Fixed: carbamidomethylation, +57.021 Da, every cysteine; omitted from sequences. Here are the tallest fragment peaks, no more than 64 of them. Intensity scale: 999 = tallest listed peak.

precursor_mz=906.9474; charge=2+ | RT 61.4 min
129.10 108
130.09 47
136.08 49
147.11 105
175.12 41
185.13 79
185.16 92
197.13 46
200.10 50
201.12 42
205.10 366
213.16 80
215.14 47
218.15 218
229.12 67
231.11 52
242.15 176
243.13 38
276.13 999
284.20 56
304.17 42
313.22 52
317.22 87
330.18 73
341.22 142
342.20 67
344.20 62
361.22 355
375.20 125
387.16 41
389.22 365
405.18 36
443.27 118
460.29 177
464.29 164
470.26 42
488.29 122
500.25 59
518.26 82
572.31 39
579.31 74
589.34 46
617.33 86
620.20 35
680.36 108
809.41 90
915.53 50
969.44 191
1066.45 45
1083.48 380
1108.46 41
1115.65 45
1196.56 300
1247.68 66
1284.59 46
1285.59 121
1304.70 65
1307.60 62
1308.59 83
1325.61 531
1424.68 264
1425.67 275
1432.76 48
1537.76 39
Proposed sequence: FGALVELNCETDFVAK
Confidence in the match: near certain
Monoisotopic mass: 1811.8764 Da; Mass error: +2.1 ppm; Bond coverage: 14 of 15; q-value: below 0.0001; From protein: Elongation factor Ts (tsf, Q7N8P6); Position in protein: 72-87; Protein's organism: Photorhabdus laumondii
Matched peaks:
ion	m/z
b3+	276.13
y11+	1325.61
y9+	1083.48
b2+	205.10
b4+	389.22
a4+	361.22
y10+	1196.56
y12+ M+1	1425.67
y12+	1424.68
y2+	218.15
y8+	969.44
a5+	460.29
int(GAL)	242.15
y4+	464.29
int(GALV)	341.22
b5+	488.29
y1-H2O+	129.10
y6+	680.36
y1+	147.11
int(LV-CO)	185.16
y7+	809.41
y3+	317.22
b6+	617.33
y11-H2O+ M+1	1308.59
int(LV)	213.16
int(AL)	185.13
y5+	579.31
int(VE)	229.12
int(LVE)	342.20
y11-H2O+	1307.60
int(ALV)	284.20
y1-NH3+	130.09
int(EL-CO)	215.14
a6+	589.34
y9-NH3+	1066.45
y2-NH3+	201.12
y13+	1537.76
int(EL)	243.13

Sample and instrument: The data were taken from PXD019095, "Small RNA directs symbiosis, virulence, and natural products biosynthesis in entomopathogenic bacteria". The material is from Photorhabdus laumondii. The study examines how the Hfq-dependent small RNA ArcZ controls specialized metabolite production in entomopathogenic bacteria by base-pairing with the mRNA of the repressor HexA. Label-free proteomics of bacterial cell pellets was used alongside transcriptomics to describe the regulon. Enzymatic digestion was performed using trypsin. Spectra were acquired on Q Exactive.